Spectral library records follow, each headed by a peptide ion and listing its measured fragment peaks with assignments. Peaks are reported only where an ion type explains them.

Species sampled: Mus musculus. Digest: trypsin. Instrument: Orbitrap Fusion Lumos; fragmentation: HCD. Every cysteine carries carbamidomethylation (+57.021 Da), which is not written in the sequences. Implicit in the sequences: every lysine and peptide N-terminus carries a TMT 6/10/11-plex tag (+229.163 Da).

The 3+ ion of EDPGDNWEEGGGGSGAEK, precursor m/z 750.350
159.092 47 imm. W
230.170 68 intact tag
259.092 6 int(EE)
298.103 19 int(EEG-H2O)
301.115 8 int(EGGG)
316.113 6 int(EEG)
331.218 7 a1
359.212 23 b1
376.275 57 y1
384.152 6 int(PGDN)
445.172 10 int(WEE)
456.228 7 b2-H2O
474.239 100 b2
487.308 8 y2-H2O
505.317 45 y2
576.355 22 y3
628.314 16 b4
633.376 53 y4
720.410 18 y5
743.340 67 b5
777.430 15 y6
834.453 11 y7
857.383 95 b6
891.471 14 y8
948.489 24 y9
1015.465 12 a7
1043.455 23 b7
1077.545 9 y10
1144.513 10 a8
1172.505 15 b8
1206.573 11 y11
1301.547 10 b9
Match confidence: high

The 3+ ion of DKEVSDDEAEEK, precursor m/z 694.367
230.170 100 intact tag
345.197 38 b1
376.275 36 y1
416.252 35 b3 2+
465.787 11 b4 2+
487.307 7 y2-H2O
505.318 30 y2
509.302 14 b5 2+
566.815 34 b6 2+
616.351 7 y3-H2O
624.329 64 b7 2+
634.359 23 y3
688.360 12 p-H2O 3+
688.849 34 b8 2+
705.397 27 y4
724.370 10 b9 2+
788.891 18 b10 2+
803.502 7 a3
816.429 11 y5-H2O
831.496 6 b3
834.440 24 y5
868.952 19 y11 2+
930.565 9 b4
949.466 18 y6
1064.492 9 y7
1151.526 14 y8
1247.649 10 b7
Match confidence: high